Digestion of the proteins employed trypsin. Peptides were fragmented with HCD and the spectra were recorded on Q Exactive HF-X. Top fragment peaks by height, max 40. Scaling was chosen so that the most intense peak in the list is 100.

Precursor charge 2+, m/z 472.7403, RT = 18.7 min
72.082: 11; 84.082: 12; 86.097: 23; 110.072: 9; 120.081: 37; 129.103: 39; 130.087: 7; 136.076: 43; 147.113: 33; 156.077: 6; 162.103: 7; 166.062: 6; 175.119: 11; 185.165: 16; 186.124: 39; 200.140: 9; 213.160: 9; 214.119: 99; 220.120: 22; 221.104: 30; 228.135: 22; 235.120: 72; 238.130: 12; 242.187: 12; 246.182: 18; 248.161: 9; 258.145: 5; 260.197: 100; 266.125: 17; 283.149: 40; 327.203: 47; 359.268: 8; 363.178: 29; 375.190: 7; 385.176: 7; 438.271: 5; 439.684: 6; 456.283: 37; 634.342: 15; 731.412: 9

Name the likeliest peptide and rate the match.
FYKEETK, 98%

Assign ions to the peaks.
84.082 imm. K-17, 120.081 imm. F, 129.103 y1-18, 130.087 y1-17, 136.076 imm. Y, 147.113 y1, 248.161 y2, 283.149 a2, 634.342 y5

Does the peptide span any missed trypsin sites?
1 (after K3).

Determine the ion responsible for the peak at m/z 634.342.
For m/z 634.342, the assignment is y5: the last 5 residues (KEETK), charge 1+.

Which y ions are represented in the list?
y1, y2 and y5.